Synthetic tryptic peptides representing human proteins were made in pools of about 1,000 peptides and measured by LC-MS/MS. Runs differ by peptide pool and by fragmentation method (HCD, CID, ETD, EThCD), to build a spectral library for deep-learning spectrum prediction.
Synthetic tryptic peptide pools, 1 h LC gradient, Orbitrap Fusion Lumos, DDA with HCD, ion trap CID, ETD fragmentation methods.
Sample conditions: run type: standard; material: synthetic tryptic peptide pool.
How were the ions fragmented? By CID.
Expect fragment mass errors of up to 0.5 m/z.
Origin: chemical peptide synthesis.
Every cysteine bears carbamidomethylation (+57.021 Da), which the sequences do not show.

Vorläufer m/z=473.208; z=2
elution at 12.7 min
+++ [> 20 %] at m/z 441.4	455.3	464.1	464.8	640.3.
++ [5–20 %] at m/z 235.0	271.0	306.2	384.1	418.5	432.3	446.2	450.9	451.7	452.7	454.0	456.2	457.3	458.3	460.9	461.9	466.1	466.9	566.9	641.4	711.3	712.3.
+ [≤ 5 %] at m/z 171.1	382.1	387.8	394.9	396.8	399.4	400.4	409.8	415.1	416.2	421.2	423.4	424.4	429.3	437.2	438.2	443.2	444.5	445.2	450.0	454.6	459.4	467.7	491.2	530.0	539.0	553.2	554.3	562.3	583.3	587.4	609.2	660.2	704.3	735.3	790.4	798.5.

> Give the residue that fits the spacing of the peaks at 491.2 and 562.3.
The residue mass of alanine (A) is 71.0, which matches the gap of 71.1.

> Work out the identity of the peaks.
- 271.0: y2
- 384.1: y3
- 455.3: y4
- 583.3: y5
- 640.3: y6
- 711.3: y7
- 235.0: b2
- 306.2: b3
- 491.2: b5
- 562.3: b6
- 790.4: b8
- 437.2: y4-H2O
- 464.1: prec-H2O 2+
- 641.4: y6 isotope
- 712.3: y7 isotope

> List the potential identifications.
M[Oxidation]SAGQALDH
Confidence: 99%
Other contenders: -